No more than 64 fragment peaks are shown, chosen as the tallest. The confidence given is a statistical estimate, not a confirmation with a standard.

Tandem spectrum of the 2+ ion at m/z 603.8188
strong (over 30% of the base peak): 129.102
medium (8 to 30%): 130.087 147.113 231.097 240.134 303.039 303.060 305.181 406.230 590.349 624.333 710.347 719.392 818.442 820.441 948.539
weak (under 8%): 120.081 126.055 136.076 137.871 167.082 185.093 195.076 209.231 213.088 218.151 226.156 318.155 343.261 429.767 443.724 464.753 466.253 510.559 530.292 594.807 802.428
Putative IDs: {"EEKTEALTSAK": 0.99}
PTMs: none | Calculated mass: 1205.6139 Da | Precursor mass error: +7.5 ppm | Backbone bonds with an ion: 8 of 10 | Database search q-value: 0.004 | Order not fixed by the main ion series: A6-L7
Annotated peaks:
129.102,y1-18
130.087,y1-17
147.113,y1
218.151,y2
231.097,a2
305.181,y3
406.230,y4
466.253,y9-17^2+
530.292,y10-18^2+
590.349,y6
594.807,precursor-18^2+
719.392,y7
802.428,y8-18
820.441,y8
948.539,y9

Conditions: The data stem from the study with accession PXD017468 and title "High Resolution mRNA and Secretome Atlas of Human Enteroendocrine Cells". The sample was obtained from Homo sapiens. Human gut organoids were induced to form enteroendocrine cells by transient NEUROG3 expression to map the hormones and peptides these cells secrete. Conditioned media from forskolin-stimulated organoids were split by a 10 kDa filter, and the endogenous peptide filtrate was analysed by LC-MS. Ileal enteroendocrine organoid secretomes are compared with control organoids in triplicate. Sample conditions: material: organoid conditioned medium; treatment: forskolin; dose: 10 µM; time: 24 h secretion after 5 days differentiation; extract: 10 kDa filtrate, endogenous peptides. For digestion, trypsin was used. Fragment spectra were generated by HCD and measured on Q Exactive HF.